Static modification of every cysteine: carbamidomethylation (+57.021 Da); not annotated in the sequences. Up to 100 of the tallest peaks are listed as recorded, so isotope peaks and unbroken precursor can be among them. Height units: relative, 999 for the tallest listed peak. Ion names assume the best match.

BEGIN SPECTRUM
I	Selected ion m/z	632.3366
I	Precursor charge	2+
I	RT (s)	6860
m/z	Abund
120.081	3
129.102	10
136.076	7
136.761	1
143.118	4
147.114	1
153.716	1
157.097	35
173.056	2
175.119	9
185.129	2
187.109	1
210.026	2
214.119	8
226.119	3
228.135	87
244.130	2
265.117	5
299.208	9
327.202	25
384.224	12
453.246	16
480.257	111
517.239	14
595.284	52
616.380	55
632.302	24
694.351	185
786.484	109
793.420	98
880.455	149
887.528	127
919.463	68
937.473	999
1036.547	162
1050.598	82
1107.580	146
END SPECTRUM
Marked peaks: 175.119 [y1 +R], 480.257 [y4 +SAF], 595.284 [y5 +D], 694.351 [y6 +V], 793.420 [y7 +V], 880.455 [y8 +S], 937.473 [y9 +G], 1036.547 [y10 +V], 1107.580 [y11 +A], 157.097 [b1 +(+43.01)-L], 228.135 [b2 +A], 327.202 [b3 +V], 384.224 [b4 +G], 919.463 [y9-H2O], 453.246 [b5-H2O], 129.102 [a1], 299.208 [a3], 187.109 [SV internal], 226.119 [VGS-H2O internal], 244.130 [VGS internal], 120.081 [F immonium]
Call: (+43.01)-LAVGSVVDSAFR
ID confidence: high
Lower-ranked matches: none close
Mods: carbamylation on the N-terminus
Molecular formula: C55H90N16O18
Calculated monoisotopic mass: 1262.6619 Da
Share of listed intensity explained: 83%
Bond coverage: 9 of 11
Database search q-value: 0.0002
Source protein: Podocan (PODN, Q7Z5L7)
Location: 558-569
Protein's organism: Homo sapiens
Neutral mass: 1262.659 Da

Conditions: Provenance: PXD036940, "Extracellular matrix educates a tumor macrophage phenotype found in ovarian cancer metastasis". The analysed material came from Homo sapiens. Sample conditions: clinical group: ovarian cancer metastasis; extract: ECM enrichment, urea solubilization, trypsin digest. The digestion used trypsin. Note that the instrument was Q Exactive.